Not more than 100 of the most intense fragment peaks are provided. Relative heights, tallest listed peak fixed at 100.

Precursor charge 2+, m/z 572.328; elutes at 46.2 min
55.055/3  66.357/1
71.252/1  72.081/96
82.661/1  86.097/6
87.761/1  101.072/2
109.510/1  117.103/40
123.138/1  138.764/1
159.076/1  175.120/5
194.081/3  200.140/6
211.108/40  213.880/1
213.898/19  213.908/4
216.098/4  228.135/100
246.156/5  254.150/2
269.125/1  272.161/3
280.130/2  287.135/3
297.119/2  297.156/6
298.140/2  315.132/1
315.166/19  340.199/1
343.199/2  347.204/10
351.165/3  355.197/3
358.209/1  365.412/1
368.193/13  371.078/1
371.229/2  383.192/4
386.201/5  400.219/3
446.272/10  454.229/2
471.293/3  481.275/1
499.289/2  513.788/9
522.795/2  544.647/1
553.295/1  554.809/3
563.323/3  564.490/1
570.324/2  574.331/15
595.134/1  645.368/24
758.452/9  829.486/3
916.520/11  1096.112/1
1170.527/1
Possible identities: {"VQSALAQVTAR": "almost certain"}
Backbone bonds with an ion: 10 of 10
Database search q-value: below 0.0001
Observed mass: 1142.641 Da
Annotation: 228.135: b2, 72.081: imm(V), 211.108: b2-17, 645.368: y6, 315.166: b3, 574.331: y5, 368.193: b4-18, 916.520: y9, 347.204: y3, 446.272: y4, 758.452: y7, 513.788: y10-18^2, 200.140: a2, 297.156: b3-18, 86.097: imm(L/I), 246.156: y2, 386.201: b4, 175.120: y1, 216.098: int(QS), 563.323: precursor-18^2, 272.161: int(SAL), 471.293: a5, 829.486: y8, 400.219: int(QSAL), 287.135: int(QSA), 499.289: b5, 254.150: int(SAL-18), 522.795: y10^2, 570.324: b6, 298.140: b3-17, 101.072: imm(Q), 343.199: int(SALA), 481.275: b5-18, 553.295: b6-17, 159.076: int(SA), 358.209: a4, 269.125: int(QSA-18)

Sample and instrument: The sample was prepared from Cryptococcus neoformans VNI. Sample conditions: strain: clinical isolate 2807 (VNI); material: cytoplasmic protein extract of yeast cells; medium: minimal medium. Proteins were digested with trypsin. Recorded on Q Exactive HF.